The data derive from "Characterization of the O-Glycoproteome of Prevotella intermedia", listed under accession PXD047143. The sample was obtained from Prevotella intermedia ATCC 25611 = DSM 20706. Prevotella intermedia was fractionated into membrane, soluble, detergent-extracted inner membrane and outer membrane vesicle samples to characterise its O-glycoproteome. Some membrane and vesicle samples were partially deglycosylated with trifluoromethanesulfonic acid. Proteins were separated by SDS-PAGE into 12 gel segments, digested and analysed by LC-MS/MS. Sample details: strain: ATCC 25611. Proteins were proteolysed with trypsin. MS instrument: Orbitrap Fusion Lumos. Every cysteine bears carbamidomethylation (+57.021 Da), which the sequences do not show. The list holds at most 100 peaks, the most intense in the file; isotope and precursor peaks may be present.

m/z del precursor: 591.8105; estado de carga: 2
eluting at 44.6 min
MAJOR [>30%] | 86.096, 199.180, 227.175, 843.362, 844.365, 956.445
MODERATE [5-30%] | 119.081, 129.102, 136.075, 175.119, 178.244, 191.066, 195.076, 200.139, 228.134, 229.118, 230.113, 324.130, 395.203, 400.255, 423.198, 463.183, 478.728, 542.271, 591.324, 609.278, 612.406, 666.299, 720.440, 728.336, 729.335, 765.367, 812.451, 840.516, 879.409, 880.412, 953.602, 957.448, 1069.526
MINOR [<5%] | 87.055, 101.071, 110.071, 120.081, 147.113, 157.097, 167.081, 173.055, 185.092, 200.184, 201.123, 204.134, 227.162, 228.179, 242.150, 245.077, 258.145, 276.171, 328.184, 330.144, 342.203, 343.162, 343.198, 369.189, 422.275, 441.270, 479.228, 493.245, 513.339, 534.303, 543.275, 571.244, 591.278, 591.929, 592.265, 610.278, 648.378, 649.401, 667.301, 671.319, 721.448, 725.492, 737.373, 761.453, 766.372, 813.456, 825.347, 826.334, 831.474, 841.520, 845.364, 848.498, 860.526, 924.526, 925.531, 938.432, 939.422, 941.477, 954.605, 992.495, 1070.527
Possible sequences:
* LLIN[Deamidated]GEFGYR (prob. 99%)
Calculated mass: 1181.6081 Da | Mass error: -1.4 ppm | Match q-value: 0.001 | Precursor neutral mass: 1181.606 Da
Assignments: 86.096 -> immonium L/I, 120.081 -> immonium F, 136.075 -> immonium Y, 173.055 -> N[Deamidated]G internal, 175.119 -> y1, 199.180 -> a2, 200.184 -> a2 M+1, 201.123 -> IN[Deamidated]-CO internal, 227.175 -> b2, 228.179 -> b2 M+1, 229.118 -> IN[Deamidated] internal, 342.203 -> LIN[Deamidated] internal, 395.203 -> y3, 478.728 -> y8^2, 479.228 -> y8^2 M+1, 542.271 -> y4, 543.275 -> y4 M+1, 671.319 -> y5, 728.336 -> y6, 729.335 -> y6 M+1, 825.347 -> y7-H2O, 826.334 -> y7-NH3, 843.362 -> y7, 844.365 -> y7 M+1, 845.364 -> y7 M+2, 938.432 -> y8-H2O, 939.422 -> y8-NH3, 956.445 -> y8, 957.448 -> y8 M+1, 1069.526 -> y9, 1070.527 -> y9 M+1